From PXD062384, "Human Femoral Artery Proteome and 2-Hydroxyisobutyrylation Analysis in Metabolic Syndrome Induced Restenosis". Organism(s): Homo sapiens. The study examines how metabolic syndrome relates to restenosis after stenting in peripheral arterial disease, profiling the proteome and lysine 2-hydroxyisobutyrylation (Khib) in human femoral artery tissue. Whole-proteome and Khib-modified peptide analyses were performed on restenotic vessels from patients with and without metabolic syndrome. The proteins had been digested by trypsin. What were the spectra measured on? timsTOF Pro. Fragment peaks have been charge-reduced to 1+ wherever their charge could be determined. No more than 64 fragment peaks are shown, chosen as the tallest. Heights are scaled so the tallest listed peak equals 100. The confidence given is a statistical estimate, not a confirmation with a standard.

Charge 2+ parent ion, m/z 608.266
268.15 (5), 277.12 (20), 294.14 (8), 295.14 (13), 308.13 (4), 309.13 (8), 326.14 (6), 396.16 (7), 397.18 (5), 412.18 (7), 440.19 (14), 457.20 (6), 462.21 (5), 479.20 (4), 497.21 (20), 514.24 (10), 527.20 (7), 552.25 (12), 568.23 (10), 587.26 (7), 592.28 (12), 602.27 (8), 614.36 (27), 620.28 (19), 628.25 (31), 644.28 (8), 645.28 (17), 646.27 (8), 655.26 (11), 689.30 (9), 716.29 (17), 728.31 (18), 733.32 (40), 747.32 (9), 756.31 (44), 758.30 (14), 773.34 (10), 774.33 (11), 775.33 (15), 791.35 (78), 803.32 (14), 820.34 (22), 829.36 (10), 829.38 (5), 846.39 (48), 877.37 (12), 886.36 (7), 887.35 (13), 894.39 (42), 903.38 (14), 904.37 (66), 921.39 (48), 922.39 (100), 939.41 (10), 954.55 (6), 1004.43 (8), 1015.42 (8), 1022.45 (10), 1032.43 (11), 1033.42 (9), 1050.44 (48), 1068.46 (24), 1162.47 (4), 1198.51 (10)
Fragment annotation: 294.14 y2, 733.32 y6, 820.34 y7, 921.39 y8, 1068.46 y9, 295.14 b2, 620.28 b5, 791.35 b7, 922.39 b8, 1050.44 b9, 277.12 y2-NH3, 716.29 y6-NH3, 803.32 y7-NH3, 903.38 y8-H2O, 602.27 b5-H2O, 773.34 b7-H2O, 774.33 b7-NH3, 1032.43 b9-H2O, 1033.42 b9-NH3, 592.28 a5, 894.39 a8, 1022.45 a9, 308.13 internal TSH-H2O, 326.14 internal TSH, 440.19 internal TSHN
Top hit: FFTSHNGMQF (high, 99%)
Calculated mass: 1214.5179 Da | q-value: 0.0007 | Protein: Fibrinogen gamma chain (FGG, P02679) | Protein positions: 329-338 | Observed mass: 1214.517 Da